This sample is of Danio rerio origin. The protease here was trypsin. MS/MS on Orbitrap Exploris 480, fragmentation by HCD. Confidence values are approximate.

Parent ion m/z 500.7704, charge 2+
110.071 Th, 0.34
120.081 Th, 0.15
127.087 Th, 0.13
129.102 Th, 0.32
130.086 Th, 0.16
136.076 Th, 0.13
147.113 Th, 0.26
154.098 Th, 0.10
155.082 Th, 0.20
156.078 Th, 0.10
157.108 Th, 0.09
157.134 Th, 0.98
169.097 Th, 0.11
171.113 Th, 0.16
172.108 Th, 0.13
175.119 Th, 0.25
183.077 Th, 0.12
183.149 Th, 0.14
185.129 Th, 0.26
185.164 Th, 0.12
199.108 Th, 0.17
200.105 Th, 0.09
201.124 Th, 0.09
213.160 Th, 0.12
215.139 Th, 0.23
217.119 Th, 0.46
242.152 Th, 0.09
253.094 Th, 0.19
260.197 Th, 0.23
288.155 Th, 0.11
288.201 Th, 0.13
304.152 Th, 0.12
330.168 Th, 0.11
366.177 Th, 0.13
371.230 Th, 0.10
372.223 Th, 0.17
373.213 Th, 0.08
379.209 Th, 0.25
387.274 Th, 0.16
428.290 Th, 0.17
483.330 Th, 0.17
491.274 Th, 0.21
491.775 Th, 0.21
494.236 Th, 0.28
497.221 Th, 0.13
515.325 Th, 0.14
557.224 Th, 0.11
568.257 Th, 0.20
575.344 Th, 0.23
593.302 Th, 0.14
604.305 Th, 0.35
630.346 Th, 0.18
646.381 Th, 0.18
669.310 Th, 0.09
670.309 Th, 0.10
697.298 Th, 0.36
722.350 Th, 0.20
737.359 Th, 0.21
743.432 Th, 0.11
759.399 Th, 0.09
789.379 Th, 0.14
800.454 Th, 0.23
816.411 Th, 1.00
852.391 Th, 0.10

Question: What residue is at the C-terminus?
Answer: Lysine, K.

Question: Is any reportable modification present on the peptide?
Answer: No.

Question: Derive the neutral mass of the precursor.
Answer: 999.526 Da, the result of (m/z minus 1.00728) times 2.

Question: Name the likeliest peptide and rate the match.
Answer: ALGEDSPAIK, 99%

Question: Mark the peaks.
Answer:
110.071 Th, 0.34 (none)
120.081 Th, 0.15 (none)
127.087 Th, 0.13 (none)
129.102 Th, 0.32 (y1-18)
130.086 Th, 0.16 (y1-17)
136.076 Th, 0.13 (none)
147.113 Th, 0.26 (y1)
154.098 Th, 0.10 (none)
155.082 Th, 0.20 (none)
156.078 Th, 0.10 (none)
157.108 Th, 0.09 (none)
157.134 Th, 0.98 (a2)
169.097 Th, 0.11 (none)
171.113 Th, 0.16 (none)
172.108 Th, 0.13 (none)
175.119 Th, 0.25 (none)
183.077 Th, 0.12 (none)
183.149 Th, 0.14 (none)
185.129 Th, 0.26 (b2)
185.164 Th, 0.12 (none)
199.108 Th, 0.17 (none)
200.105 Th, 0.09 (none)
201.124 Th, 0.09 (none)
213.160 Th, 0.12 (none)
215.139 Th, 0.23 (none)
217.119 Th, 0.46 (none)
242.152 Th, 0.09 (b3)
253.094 Th, 0.19 (none)
260.197 Th, 0.23 (y2)
288.155 Th, 0.11 (none)
288.201 Th, 0.13 (none)
304.152 Th, 0.12 (none)
330.168 Th, 0.11 (none)
366.177 Th, 0.13 (none)
371.230 Th, 0.10 (none)
372.223 Th, 0.17 (none)
373.213 Th, 0.08 (none)
379.209 Th, 0.25 (none)
387.274 Th, 0.16 (none)
428.290 Th, 0.17 (y4)
483.330 Th, 0.17 (none)
491.274 Th, 0.21 (none)
491.775 Th, 0.21 (none)
494.236 Th, 0.28 (none)
497.221 Th, 0.13 (none)
515.325 Th, 0.14 (y5)
557.224 Th, 0.11 (none)
568.257 Th, 0.20 (none)
575.344 Th, 0.23 (none)
593.302 Th, 0.14 (none)
604.305 Th, 0.35 (none)
630.346 Th, 0.18 (y6)
646.381 Th, 0.18 (none)
669.310 Th, 0.09 (none)
670.309 Th, 0.10 (b7)
697.298 Th, 0.36 (none)
722.350 Th, 0.20 (none)
737.359 Th, 0.21 (none)
743.432 Th, 0.11 (none)
759.399 Th, 0.09 (y7)
789.379 Th, 0.14 (none)
800.454 Th, 0.23 (none)
816.411 Th, 1.00 (y8)
852.391 Th, 0.10 (none)

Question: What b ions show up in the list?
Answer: b2, b3 and b7.

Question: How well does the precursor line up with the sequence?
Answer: Calculated m/z 500.7691 implies an error of +2.6 ppm.

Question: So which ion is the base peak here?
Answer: The ion y8 accounts for m/z 816.411: the last 8 residues (GEDSPAIK), charge 1+.